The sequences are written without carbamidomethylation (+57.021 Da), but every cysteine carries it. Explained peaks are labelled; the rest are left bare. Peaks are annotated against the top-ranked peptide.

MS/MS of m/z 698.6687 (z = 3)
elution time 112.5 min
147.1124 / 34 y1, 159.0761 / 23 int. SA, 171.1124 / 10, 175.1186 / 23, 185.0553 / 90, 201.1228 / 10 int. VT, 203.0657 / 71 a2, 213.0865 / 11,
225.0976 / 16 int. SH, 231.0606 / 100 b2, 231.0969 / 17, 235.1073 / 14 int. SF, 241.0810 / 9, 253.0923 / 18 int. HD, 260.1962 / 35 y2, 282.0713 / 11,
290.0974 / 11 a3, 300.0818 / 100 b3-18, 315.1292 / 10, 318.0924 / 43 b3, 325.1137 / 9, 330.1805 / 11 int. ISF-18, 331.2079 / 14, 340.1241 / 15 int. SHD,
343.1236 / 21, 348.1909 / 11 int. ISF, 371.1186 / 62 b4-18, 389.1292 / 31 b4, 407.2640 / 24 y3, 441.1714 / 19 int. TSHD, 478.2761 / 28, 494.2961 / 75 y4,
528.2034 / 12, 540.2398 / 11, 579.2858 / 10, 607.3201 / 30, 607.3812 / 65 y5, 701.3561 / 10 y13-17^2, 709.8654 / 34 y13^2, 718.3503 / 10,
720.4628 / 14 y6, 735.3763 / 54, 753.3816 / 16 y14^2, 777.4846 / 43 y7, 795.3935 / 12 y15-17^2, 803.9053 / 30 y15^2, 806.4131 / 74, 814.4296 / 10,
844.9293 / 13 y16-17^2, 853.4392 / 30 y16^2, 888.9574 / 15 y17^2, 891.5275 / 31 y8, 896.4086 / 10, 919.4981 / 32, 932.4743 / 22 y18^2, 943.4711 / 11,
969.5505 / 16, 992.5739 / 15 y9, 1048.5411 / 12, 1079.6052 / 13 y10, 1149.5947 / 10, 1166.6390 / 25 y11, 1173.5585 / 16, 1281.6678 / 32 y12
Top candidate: DDSAVTSHDSSTNGLISFLK
ID confidence: 99%
Modified residues: none
Elemental formula: C88H140N24O35
Precursor error: -3.4 ppm
Bond coverage: 18 of 19
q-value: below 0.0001
Protein match: Glucose-6-phosphate isomerase (GPI, A0A671TJT3)
Measured neutral mass: 2092.984 Da
Likely interfering peptide: LGKVDATEETELAQEFGVR [z=3] - b2 171.1124, y1 175.1186, y3 331.2079, y4 478.2761, y5 607.3201, y6 735.3763, y7 806.4131, b8 814.4296, y8 919.4981, b9 943.4711, y9 1048.5411, y10 1149.5947, b11 1173.5585

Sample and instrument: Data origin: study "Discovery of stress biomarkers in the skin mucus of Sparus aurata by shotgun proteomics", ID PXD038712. Derived from Sparus aurata. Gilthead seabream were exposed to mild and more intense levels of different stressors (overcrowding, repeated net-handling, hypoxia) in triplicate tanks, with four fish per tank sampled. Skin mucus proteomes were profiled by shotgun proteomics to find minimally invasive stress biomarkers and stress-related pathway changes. The sample: material: skin mucus; treatment: hypoxia. Proteins were cut into peptides with trypsin. Spectra from Q Exactive.